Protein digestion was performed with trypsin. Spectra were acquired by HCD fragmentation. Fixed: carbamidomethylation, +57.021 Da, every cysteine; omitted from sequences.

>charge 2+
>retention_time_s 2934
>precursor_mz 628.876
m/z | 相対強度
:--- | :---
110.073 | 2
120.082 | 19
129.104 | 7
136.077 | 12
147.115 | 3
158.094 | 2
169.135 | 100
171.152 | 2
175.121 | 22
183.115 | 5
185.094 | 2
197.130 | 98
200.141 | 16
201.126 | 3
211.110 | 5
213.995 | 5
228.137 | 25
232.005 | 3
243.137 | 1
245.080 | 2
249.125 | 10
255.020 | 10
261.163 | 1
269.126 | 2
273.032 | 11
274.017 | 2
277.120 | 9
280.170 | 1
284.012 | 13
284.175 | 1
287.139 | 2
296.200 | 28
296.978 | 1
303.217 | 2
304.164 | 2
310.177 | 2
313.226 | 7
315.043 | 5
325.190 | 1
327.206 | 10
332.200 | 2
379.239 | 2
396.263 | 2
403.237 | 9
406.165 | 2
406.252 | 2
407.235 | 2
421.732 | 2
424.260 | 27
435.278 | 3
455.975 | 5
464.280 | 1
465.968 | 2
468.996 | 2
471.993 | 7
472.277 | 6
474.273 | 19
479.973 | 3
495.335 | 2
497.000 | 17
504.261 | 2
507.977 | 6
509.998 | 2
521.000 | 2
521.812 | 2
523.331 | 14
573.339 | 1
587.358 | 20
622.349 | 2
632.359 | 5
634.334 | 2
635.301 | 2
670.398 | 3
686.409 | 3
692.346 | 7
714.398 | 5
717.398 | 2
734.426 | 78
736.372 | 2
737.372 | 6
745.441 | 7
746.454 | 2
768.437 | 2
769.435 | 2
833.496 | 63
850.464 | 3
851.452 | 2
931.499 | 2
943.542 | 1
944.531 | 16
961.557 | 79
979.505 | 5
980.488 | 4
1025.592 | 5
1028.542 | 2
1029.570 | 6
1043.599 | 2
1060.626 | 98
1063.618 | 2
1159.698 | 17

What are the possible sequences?
- PVVQVFIAVER | secure

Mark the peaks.
120.082 -> immonium F; 158.094 -> y1-NH3+; 169.135 -> a2+; 175.121 -> y1+; 197.130 -> b2+; 200.141 -> int(VQ-CO); 228.137 -> int(VQ); 261.163 -> int(FI); 287.139 -> y2-NH3+; 296.200 -> b3+; 304.164 -> y2+; 327.206 -> int(VVQ); 332.200 -> int(FIA); 396.263 -> a4+; 403.237 -> y3+; 406.252 -> b4-H2O+; 407.235 -> b4-NH3+; 424.260 -> b4+; 472.277 -> y8-H2O++; 474.273 -> y4+; 495.335 -> a5+; 521.812 -> y9-H2O++; 523.331 -> b5+; 587.358 -> y5+; 670.398 -> b6+; 717.398 -> y6-NH3+; 734.426 -> y6+; 833.496 -> y7+; 943.542 -> y8-H2O+; 944.531 -> y8-NH3+; 961.557 -> y8+; 1043.599 -> y9-NH3+; 1060.626 -> y9+; 1159.698 -> y10+